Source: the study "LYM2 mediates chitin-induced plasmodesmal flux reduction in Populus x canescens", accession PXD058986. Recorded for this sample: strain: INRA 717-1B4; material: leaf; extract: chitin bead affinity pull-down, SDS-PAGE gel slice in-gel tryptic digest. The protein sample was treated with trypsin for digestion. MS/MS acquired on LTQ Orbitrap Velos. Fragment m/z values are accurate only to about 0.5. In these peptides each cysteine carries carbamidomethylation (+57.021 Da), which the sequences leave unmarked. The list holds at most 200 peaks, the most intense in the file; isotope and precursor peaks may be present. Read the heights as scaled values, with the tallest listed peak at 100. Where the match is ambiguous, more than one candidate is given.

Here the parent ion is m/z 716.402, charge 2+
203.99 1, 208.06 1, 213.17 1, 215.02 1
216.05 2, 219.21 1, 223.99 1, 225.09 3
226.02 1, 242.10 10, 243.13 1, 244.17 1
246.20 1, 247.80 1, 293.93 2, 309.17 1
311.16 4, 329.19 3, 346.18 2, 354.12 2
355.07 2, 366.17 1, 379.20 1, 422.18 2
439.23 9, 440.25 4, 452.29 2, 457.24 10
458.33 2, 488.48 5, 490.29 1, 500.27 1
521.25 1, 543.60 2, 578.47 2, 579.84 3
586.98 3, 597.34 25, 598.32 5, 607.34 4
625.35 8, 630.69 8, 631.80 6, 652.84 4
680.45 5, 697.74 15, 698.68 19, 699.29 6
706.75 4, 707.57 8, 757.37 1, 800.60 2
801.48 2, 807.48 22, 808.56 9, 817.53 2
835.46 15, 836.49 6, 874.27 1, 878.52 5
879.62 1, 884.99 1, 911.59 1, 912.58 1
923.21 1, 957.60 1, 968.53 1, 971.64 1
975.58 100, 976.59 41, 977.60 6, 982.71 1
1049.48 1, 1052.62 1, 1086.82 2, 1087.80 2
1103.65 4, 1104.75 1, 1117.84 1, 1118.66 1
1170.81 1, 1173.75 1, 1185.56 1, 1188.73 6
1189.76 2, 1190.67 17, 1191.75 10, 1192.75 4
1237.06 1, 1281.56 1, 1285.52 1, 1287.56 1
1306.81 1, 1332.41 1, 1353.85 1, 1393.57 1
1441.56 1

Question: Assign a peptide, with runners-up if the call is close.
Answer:
1. LQSQPAPLPGQAPK (confidence 0.99)

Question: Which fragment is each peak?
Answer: b2-NH3+ = 225.09; b2+ = 242.10; b3-H2O+ = 311.16; b3+ = 329.19; b4-H2O+ = 439.23; b4+ = 457.24; b4+ iso1 = 458.33; y10++ = 488.48; y12-H2O++ = 586.98; y6+ = 597.34; y6+ iso1 = 598.32; b6-H2O+ = 607.34; b6+ = 625.35; p-H2O++ = 707.57; y8+ = 807.48; y8+ iso1 = 808.56; b8-H2O+ = 817.53; b8+ = 835.46; b8+ iso1 = 836.49; y9+ = 878.52; y9+ iso1 = 879.62; y10+ = 975.58; y10+ iso1 = 976.59; y11+ = 1103.65; y11+ iso1 = 1104.75; b12+ = 1188.73; b12+ iso1 = 1189.76; y12+ = 1190.67; y12+ iso1 = 1191.75

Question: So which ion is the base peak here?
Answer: You are looking at y10+ at m/z 975.58, which corresponds to the last 10 residues (PAPLPGQAPK), charge 1+.

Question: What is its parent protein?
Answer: Mitochondrial carnitine/acylcarnitine carrier-like protein (POPTR_003G091500, B9N2N2, Populus trichocarpa), residues 32 to 45 (not unique: other genes encoding it, 3).

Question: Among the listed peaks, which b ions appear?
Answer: b2, b3, b4, b6, b8 and b12.

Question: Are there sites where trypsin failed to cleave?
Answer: Zero.